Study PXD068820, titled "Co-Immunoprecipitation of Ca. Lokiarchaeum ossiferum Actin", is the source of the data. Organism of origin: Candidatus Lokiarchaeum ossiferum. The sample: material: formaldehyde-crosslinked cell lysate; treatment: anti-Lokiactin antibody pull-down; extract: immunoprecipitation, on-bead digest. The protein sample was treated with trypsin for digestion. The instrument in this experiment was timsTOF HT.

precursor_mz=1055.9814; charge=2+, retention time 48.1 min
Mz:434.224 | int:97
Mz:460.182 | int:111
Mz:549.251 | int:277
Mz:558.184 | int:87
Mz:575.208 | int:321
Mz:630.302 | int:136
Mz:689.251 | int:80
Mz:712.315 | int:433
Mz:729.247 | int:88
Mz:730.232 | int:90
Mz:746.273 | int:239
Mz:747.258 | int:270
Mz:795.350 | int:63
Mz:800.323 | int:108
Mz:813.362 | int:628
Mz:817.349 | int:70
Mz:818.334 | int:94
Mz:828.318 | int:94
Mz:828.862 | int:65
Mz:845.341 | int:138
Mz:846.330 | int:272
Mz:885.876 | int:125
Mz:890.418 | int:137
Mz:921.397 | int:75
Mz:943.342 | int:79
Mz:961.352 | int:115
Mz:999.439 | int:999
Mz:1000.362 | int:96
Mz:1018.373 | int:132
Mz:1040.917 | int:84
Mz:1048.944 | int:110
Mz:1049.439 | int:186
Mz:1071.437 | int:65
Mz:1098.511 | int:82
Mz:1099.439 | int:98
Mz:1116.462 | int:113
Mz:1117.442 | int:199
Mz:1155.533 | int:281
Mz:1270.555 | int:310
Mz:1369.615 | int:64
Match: FIC(+57.02)NMVGNDGLPYPTC(+57.02)PR
Estimated confidence: 0.60
Measured neutral mass: 2109.948 Da
Peak labels: 630.302 -> y5; 890.418 -> y7